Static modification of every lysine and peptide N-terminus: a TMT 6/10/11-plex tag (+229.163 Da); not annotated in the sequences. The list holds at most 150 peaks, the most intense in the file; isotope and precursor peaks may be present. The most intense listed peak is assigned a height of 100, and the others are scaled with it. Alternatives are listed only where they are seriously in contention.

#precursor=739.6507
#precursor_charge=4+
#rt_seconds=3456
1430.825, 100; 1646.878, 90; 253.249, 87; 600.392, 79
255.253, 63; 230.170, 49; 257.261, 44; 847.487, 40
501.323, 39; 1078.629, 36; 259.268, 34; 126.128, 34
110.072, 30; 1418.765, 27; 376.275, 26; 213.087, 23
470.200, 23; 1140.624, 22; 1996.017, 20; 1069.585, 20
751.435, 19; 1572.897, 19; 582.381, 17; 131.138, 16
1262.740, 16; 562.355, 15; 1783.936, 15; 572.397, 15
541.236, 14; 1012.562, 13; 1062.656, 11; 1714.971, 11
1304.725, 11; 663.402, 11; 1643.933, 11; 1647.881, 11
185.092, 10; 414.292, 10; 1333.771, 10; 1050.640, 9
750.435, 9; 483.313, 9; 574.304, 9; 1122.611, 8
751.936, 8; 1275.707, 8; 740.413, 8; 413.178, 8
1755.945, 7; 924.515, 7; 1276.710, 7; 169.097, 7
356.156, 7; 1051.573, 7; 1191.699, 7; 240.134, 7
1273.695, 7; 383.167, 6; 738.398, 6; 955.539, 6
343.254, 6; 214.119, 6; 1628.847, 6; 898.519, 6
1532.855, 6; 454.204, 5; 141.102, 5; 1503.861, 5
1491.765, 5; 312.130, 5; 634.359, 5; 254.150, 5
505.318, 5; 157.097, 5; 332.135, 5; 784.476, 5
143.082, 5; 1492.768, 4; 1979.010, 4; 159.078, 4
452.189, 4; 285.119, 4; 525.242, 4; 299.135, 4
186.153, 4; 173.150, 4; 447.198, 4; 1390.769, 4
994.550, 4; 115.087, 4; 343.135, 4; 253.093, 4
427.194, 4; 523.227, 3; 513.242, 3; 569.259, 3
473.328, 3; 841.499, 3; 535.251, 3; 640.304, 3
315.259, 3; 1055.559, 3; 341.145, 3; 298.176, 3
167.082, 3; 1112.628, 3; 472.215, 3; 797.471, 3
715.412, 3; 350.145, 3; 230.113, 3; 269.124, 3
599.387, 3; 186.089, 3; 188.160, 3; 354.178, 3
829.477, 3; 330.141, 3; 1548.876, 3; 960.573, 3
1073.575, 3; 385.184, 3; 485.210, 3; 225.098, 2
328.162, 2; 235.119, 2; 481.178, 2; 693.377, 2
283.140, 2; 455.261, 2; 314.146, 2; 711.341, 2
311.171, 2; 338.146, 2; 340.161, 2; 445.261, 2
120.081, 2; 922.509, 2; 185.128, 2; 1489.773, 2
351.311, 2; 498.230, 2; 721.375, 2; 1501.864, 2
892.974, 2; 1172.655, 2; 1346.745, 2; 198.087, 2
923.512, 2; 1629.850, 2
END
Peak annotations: 110.072 [imm(H)], 120.081 [imm(F)], 126.128 [reporter], 131.138 [reporter], 230.170 [whole tag], 298.176 [IPS internal], 341.145 [PEN internal], 350.145 [DHP internal], 376.275 [y1], 445.261 [b3], 472.215 [PSTW internal], 562.355 [y2], 569.259 [PENLD internal], 574.304 [b4], 663.402 [y3], 693.377 [a5], 721.375 [b5], 750.435 [y4], 829.477 [y5-H2O], 847.487 [y5], 960.573 [y6], 1050.640 [a6], 1078.629 [b6], 1172.655 [y8], 1304.725 [b8], 1390.769 [a9], 1418.765 [b9], 1646.878 [b11], 1647.881 [b11 13C], 1755.945 [a12], 1783.936 [b12], 1996.017 [b14]
Shortlist:
1) GTGEFKPENLDHPDIPSTWK	near certain, 99%
Modifications: only the fixed ones | Share of listed intensity explained: 31% | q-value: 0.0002 | From protein: NADPH-dependent aldo-keto reductase (KIW84_076560, A0A9D4W070) | Taxon: Pisum sativum | Precursor neutral mass: 2954.574 Da

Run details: The sample was taken from Lathyrus oleraceus subsp. oleraceus. Digested with trypsin. Instrument used: Q Exactive.